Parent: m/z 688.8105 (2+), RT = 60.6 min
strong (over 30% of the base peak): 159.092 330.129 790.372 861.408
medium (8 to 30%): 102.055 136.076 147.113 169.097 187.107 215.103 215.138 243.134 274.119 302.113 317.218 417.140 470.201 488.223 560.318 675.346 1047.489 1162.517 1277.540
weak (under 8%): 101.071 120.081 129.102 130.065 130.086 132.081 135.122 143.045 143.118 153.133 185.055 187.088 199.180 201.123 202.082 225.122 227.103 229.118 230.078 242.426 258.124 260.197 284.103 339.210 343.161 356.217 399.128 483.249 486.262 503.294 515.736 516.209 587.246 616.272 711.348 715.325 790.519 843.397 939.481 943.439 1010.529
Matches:
#1 VDDWAN[+0.9840]DGWGLK (99%)
Modified residues: deamidation on N6
Formula: C62H85N15O21
Calculated mass: 1375.6044 Da
Matched intensity: 73%
Backbone bonds with an ion: 11 of 11
Protein match: Calnexin (CANX, P27824)
Taxon: Homo sapiens
What each peak is:
861.41 y8
790.37 y7
159.09 immonium W
330.13 b3
215.10 b2
675.35 y6
560.32 y5
274.12 internal DW-CO
187.11 a2
1277.54 y11
1162.52 y10
317.22 y3
1047.49 y9
302.11 internal DW
147.11 y1
417.14 internal DDW
130.09 y1-NH3
503.29 y4
843.40 y8-H2O
129.10 y1-H2O
516.21 b4
587.25 b5
260.20 y2
258.12 internal WA
515.74 y9-NH3++

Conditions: organism=Homo sapiens. Recorded for this sample: strain: HCA2-hTert; material: primary fibroblasts; genotype: ATG7 knockout; treatment: heavy SILAC labeling (13C6 Arg, 13C6 Lys); time: 4 days of labeling; medium: SILAC MEM with 15% dialyzed FBS; setting: confluent quiescent culture. These are HCD spectra.